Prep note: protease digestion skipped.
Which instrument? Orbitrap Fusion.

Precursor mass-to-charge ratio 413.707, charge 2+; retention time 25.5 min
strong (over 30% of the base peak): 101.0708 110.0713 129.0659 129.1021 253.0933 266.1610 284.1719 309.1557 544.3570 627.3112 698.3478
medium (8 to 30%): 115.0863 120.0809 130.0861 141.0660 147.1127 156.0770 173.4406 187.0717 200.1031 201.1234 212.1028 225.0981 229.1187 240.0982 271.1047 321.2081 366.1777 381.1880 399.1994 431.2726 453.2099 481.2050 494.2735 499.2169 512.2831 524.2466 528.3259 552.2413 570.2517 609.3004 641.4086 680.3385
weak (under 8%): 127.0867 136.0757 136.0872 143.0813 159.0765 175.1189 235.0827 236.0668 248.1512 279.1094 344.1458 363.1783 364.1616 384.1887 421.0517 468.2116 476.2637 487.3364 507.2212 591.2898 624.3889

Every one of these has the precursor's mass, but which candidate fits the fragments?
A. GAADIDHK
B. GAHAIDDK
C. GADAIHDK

GAADIDHK, labeled A. The matched b and y ions number 8 for A, 3 for B and 5 for C.

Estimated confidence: 0.99
Ion assignments: 101.07 = a2; 284.17 = y2; 110.07 = imm(H); 129.07 = b2; 627.31 = y5; 253.09 = internal DH; 266.16 = y2-H2O; 129.10 = y1-H2O; 698.35 = y6; 399.20 = y3; 512.28 = y4; 225.10 = internal DH-CO; 381.19 = y3-H2O; 201.12 = internal DI-CO; 366.18 = internal IDH; 481.21 = internal DIDH; 609.30 = y5-H2O; 115.09 = internal AA-CO; 147.11 = y1; 187.07 = internal AD; 494.27 = y4-H2O; 130.09 = y1-NH3; 200.10 = b3; 680.34 = y6-H2O; 229.12 = internal DI; 159.08 = internal AD-CO; 143.08 = internal AA; 344.15 = internal DID